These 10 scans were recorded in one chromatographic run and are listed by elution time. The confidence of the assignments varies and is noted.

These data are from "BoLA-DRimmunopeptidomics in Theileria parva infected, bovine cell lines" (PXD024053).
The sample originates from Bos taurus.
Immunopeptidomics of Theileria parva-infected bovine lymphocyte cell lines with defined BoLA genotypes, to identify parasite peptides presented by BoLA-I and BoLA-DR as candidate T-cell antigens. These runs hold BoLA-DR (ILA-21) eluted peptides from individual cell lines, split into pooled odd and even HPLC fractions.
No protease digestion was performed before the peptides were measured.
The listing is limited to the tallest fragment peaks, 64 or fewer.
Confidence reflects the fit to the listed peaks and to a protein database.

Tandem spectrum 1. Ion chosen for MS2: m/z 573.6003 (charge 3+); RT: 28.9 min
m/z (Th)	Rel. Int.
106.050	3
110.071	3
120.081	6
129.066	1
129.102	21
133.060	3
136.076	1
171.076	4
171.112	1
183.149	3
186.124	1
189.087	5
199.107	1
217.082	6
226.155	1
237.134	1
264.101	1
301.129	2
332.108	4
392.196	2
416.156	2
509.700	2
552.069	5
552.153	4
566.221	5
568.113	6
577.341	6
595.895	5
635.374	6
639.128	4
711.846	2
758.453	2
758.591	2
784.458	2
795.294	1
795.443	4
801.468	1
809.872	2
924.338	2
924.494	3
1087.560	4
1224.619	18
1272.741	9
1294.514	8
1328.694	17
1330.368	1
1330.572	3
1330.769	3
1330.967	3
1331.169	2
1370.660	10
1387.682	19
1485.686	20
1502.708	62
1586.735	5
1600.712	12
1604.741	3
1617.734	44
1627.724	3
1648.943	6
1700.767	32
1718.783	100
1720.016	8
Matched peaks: 133.06 is y1 +N | 264.10 is y2 +M | 392.20 is y3 +K | 924.49 is y7 | 1087.56 is y8 +Y | 1224.62 is y9 +H | 1387.68 is y10 +Y | 1502.71 is y11 +D | 1617.73 is y12 +D | 217.08 is b2 +TD | 332.11 is b3 +D | 795.29 is b6 +YHY | 924.34 is b7 +E | 1586.74 is b12 | 1370.66 is y10-NH3 | 1485.69 is y11-NH3 | 1600.71 is y12-NH3 | 189.09 is a2 | 1718.78 is precursor | 301.13 is int(YH) | 416.16 is int(DYH) | 110.07 is Imm-H | 120.08 is Imm-F | 136.08 is Imm-Y
Interpretation: TDDYHYEKFKKMN (99%)
Chemical formula: C77H111N19O24S | Precursor neutral mass: 1717.779 Da

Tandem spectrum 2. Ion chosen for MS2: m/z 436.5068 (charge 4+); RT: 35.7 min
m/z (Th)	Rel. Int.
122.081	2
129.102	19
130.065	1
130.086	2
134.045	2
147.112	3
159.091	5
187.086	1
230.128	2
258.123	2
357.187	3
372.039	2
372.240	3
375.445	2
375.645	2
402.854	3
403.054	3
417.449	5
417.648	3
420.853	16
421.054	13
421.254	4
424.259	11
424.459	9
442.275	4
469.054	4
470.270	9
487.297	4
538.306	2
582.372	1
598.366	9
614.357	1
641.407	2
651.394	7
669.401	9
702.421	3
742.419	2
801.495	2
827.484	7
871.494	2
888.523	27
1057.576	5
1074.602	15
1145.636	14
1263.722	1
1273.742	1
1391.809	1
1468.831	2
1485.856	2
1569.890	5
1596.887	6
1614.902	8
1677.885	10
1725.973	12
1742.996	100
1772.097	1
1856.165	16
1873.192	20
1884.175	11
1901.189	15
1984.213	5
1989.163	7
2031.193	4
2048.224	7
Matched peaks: 147.11 is y1 +K | 702.42 is y6 | 801.50 is y7 +V | 888.52 is y8 +S | 1074.60 is y9 +W | 1145.64 is y10 +A | 1273.74 is y11 +K | 357.19 is b3 +ERA | 470.27 is b4 +L | 598.37 is b5 +K | 669.40 is b6 +A | 1468.83 is b13 | 1596.89 is b14 +Q | 129.10 is y1-H2O | 130.09 is y1-NH3 | 614.36 is y5-NH3 | 871.49 is y8-NH3 | 1057.58 is y9-NH3 | 651.39 is b6-H2O | 442.28 is a4 | 641.41 is a6 | 1743.00 is precursor | 159.09 is Imm-W
Interpretation: ERALKAWSVARLSQK (99%)
Chemical formula: C77H131N25O21 | Precursor neutral mass: 1741.998 Da

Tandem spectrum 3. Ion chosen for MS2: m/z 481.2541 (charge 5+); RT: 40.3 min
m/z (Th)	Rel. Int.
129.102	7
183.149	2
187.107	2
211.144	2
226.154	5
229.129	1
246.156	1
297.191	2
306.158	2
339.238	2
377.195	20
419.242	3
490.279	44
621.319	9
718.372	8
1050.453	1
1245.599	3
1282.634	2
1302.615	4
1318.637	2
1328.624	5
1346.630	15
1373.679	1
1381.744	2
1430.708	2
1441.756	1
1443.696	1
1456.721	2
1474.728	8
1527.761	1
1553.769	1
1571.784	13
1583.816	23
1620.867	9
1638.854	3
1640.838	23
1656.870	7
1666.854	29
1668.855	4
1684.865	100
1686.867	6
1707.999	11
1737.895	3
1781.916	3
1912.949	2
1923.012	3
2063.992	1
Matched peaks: 246.16 is y2 +RA | 377.20 is y3 +M | 490.28 is y4 +L | 621.32 is y5 +M | 718.37 is y6 +P | 2063.99 is y18 | 211.14 is b2 +LP | 339.24 is b3 +K | 1381.74 is b12 | 1583.82 is b14 +MA | 1684.87 is b15 +T | 1781.92 is b16 +P | 1912.95 is b17 +M | 229.13 is y2-NH3 | 1620.87 is b15-CH4SO | 1666.85 is b15-H2O | 183.15 is a2 | 1656.87 is a15 | 226.15 is int(PK) | 297.19 is int(KPA)
Interpretation: LPKPAKPM(+15.99)SQMRMATPMLMRA (50%); or LPKPAKPMSQM(+15.99)RMATPMLMRA (30%); or LPKPAKPMSQMRM(+15.99)ATPMLMRA (10%)
Precursor neutral mass: 2401.234 Da

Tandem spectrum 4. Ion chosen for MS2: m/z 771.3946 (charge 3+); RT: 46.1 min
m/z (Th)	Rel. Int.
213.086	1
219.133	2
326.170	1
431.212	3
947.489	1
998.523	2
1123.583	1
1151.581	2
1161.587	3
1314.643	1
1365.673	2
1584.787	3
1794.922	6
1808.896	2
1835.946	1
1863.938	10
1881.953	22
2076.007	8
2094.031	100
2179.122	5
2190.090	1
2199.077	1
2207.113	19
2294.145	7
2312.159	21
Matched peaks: 219.13 is y2 +LS | 431.21 is y4 +PD | 998.52 is y9 | 1161.59 is y10 +Y | 1365.67 is y12 +GF | 2199.08 is y19 | 947.49 is b8 | 1151.58 is b10 +GF | 1314.64 is b11 +Y | 1584.79 is b13 +NR | 1794.92 is b15 +PL | 1881.95 is b16 +S | 2094.03 is b18 +PD | 2207.11 is b19 +L | 1863.94 is b16-H2O | 2076.01 is b18-H2O | 2190.09 is b19-NH3 | 1123.58 is a10 | 2179.12 is a19 | 2312.16 is precursor | 213.09 is int(PD) | 326.17 is int(PDL)
Interpretation: LGDKKNYQGFYNRPLSPDLS (90%)
Chemical formula: C104H158N28O32 | Precursor neutral mass: 2311.162 Da

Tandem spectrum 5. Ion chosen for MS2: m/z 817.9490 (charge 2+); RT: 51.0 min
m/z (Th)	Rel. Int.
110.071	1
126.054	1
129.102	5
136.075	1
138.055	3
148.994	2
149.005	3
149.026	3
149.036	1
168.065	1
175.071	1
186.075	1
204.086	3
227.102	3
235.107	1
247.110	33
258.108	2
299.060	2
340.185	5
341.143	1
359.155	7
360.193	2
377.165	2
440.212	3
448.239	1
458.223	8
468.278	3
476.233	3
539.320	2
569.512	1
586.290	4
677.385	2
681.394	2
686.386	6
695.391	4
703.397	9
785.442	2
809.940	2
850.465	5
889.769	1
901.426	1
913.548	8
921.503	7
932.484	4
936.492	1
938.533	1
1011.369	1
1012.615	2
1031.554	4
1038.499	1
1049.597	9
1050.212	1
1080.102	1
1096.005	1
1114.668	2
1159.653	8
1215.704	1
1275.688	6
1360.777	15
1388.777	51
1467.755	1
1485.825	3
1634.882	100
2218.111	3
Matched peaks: 247.11 is y2 +PM | 360.19 is y3 +I | 586.29 is y5 +PE | 932.48 is y8 +FAK | 1031.55 is y9 +V | 1159.65 is y10 +K | 175.07 is b2 +SS | 377.17 is b4 +TT | 476.23 is b5 +V | 703.40 is b7 +KV | 850.47 is b8 +F | 921.50 is b9 +A | 1049.60 is b10 +K | 1275.69 is b12 +PE | 1388.78 is b13 +I | 1485.83 is b14 +P | 258.11 is b3-H2O | 359.16 is b4-H2O | 458.22 is b5-H2O | 448.24 is a5 | 1360.78 is a13 | 1634.88 is precursor | 227.10 is int(PE) | 340.19 is int(PEI) | 468.28 is int(KPEI)
Interpretation: SSTTVKVFAKPEIPM (99%)
Chemical formula: C74H123N17O22S | Precursor neutral mass: 1633.883 Da

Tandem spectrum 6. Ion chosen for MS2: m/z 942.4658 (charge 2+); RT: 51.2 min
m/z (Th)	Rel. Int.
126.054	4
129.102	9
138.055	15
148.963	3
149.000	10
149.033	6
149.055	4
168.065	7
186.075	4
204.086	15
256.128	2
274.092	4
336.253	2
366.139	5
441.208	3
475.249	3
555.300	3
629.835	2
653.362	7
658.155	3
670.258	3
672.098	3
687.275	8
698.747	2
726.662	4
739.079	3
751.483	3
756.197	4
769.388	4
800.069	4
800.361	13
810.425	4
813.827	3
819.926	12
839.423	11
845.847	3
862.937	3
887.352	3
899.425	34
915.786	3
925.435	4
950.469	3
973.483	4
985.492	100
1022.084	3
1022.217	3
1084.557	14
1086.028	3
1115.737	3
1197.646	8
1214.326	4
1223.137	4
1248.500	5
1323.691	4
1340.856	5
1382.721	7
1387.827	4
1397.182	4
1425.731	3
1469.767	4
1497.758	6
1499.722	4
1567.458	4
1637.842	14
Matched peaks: 475.25 is y4 | 985.49 is y10 | 1084.56 is y11 +V | 1197.65 is y12 +L | 1382.72 is y14 +GQ | 1469.77 is y15 +S | 1637.84 is y17 +PA | 687.28 is b7 | 800.36 is b8 +L | 899.43 is b9 +V | 810.43 is y17-H2O 2+ | 256.13 is int(PAS) | 441.21 is int(PASGQ)
Interpretation: MDPASGQLVPGGVAEEAKQ (90%)
Chemical formula: C79H130N22O29S | Precursor neutral mass: 1882.917 Da

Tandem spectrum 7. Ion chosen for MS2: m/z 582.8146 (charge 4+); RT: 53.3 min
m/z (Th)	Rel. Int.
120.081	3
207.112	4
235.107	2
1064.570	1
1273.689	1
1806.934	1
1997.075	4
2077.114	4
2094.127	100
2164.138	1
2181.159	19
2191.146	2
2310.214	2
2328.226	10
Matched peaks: 1064.57 is y8 | 1997.08 is y16 | 2094.13 is y17 +P | 2181.16 is y18 +S | 235.11 is b2 +FS | 2077.11 is y17-NH3 | 2164.14 is y18-NH3 | 207.11 is a2 | 2328.23 is precursor | 120.08 is Imm-F
Interpretation: FSPSDRVYALKDKLQYELR (60%)
Precursor neutral mass: 2327.229 Da

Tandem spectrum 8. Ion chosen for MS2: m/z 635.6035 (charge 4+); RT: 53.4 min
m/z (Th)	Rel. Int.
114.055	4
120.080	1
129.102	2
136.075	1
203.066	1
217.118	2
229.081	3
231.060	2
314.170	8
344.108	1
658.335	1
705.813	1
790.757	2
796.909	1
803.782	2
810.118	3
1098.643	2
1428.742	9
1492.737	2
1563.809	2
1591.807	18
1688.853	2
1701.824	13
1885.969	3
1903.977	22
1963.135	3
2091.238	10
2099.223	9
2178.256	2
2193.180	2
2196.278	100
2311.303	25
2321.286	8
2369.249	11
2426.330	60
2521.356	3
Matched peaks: 2099.22 is y18 | 2196.28 is y19 +P | 1098.64 is y19 2+ | 2311.30 is y20 +D | 2426.33 is y21 +D | 114.06 is b1 +(+42.01)-A | 229.08 is b2 +D | 344.11 is b3 +D | 217.12 is y2-NH3 | 2178.26 is y19-H2O | 203.07 is int(DD-CO) | 231.06 is int(DD)
Interpretation: (+42.01)-ADDPSAADRNVEIWKIKKLIKS (60%)
Precursor neutral mass: 2538.385 Da

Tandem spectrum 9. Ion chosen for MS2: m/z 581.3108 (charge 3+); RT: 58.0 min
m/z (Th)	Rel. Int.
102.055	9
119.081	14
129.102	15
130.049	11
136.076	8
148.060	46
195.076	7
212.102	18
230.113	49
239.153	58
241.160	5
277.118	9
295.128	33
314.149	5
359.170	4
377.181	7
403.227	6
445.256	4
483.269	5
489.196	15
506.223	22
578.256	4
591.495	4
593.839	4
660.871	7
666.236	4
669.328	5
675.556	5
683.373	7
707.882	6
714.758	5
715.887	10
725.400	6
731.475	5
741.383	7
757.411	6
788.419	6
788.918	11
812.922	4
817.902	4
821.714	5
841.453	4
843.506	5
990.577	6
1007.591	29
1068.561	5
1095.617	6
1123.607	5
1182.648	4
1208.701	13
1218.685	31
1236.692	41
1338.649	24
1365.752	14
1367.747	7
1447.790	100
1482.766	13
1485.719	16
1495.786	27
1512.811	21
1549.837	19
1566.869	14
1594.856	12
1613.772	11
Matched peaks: 148.06 is y1 +E | 295.13 is y2 +F | 683.37 is y11 2+ | 1512.81 is y12 +F | 230.11 is b2 +TQ | 377.18 is b3 +F | 506.22 is b4 +E | 1123.61 is b9 | 1236.69 is b10 +L | 1447.79 is b12 +PN | 1594.86 is b13 +F | 130.05 is y1-H2O | 277.12 is y2-H2O | 1495.79 is y12-NH3 | 212.10 is b2-H2O | 359.17 is b3-H2O | 489.20 is b4-NH3 | 1218.69 is b10-H2O | 715.89 is b12-NH3 2+ | 1095.62 is a9 | 1208.70 is a10 | 1566.87 is a13 | 102.06 is Imm-E | 136.08 is Imm-Y
Interpretation: TQFEVKKYVLPNFE (99%)
Chemical formula: C83H124N18O23 | Precursor neutral mass: 1740.911 Da

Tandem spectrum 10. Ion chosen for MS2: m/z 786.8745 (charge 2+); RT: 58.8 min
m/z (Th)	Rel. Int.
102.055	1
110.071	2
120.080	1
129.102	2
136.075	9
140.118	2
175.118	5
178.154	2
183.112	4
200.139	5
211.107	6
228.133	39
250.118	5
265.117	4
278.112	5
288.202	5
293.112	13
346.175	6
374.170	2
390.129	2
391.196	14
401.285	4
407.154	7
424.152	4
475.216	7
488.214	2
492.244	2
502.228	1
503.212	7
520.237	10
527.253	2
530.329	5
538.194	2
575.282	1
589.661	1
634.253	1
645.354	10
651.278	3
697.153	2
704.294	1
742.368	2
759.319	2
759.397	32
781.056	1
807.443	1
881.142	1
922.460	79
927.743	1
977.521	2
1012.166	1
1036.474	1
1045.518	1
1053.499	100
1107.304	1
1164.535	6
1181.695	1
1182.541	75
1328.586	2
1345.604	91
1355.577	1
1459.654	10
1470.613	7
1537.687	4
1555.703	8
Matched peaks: 175.12 is y1 +R | 288.20 is y2 +L | 401.29 is y3 +I | 530.33 is y4 +E | 645.35 is y5 +D | 759.40 is y6 +N | 922.46 is y7 +Y | 1053.50 is y8 +M | 527.25 is y8 2+ | 1182.54 is y9 +E | 1345.60 is y10 +Y | 1459.65 is y11 +N | 228.13 is b2 +LN | 391.20 is b3 +Y | 520.24 is b4 +E | 651.28 is b5 +M | 742.37 is y6-NH3 | 1036.47 is y8-NH3 | 1164.54 is y9-H2O | 1328.59 is y10-NH3 | 211.11 is b2-NH3 | 374.17 is b3-NH3 | 502.23 is b4-H2O | 503.21 is b4-NH3 | 634.25 is b5-NH3 | 200.14 is a2 | 492.24 is a4 | 250.12 is int(NY-CO) | 265.12 is int(YE-CO) | 278.11 is int(NY) | 293.11 is int(YE) | 407.15 is int(NYE) | 424.15 is int(YEM) | 538.19 is int(NYEM) | 102.06 is Imm-E | 136.08 is Imm-Y
Interpretation: LNYEMYNDEILR (99%)
Chemical formula: C69H105N17O23S | Precursor neutral mass: 1571.734 Da